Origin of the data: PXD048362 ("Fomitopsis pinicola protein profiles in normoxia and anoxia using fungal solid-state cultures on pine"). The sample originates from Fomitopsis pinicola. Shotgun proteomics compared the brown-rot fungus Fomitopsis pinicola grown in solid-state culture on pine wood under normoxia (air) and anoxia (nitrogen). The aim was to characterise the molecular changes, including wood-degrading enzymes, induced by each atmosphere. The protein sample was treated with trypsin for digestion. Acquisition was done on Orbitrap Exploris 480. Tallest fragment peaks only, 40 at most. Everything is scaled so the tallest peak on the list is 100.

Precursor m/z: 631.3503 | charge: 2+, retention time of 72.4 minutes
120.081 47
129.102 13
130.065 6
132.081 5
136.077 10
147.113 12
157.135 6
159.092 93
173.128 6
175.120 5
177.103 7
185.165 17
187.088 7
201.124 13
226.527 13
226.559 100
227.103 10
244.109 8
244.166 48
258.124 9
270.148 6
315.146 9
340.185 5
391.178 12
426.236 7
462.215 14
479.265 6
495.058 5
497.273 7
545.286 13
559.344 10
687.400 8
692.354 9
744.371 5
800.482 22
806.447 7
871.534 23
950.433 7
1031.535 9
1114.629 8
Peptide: FGWAIQTTIPK
Reliability: high
Could also be: none
Chemical formula: C61H92N14O15
Monoisotopic mass: 1260.6867 Da
Error: -0.5 ppm
Bonds covered: 7 of 10
Precursor neutral mass: 1260.686 Da
Order taken from the database: G2-W3, T7-I9
Ion assignments: y1 = 147.113, y2 = 244.166, y5 = 559.344, y6 = 687.400, y7 = 800.482, y8 = 871.534, y10 = 1114.629, b3 = 391.178, b4 = 462.215, y1-H2O = 129.102, b2-H2O = 187.088, a2 = 177.103, internal GW = 244.109, internal WA = 258.124, internal GWA = 315.146, immonium F = 120.081, immonium W = 159.092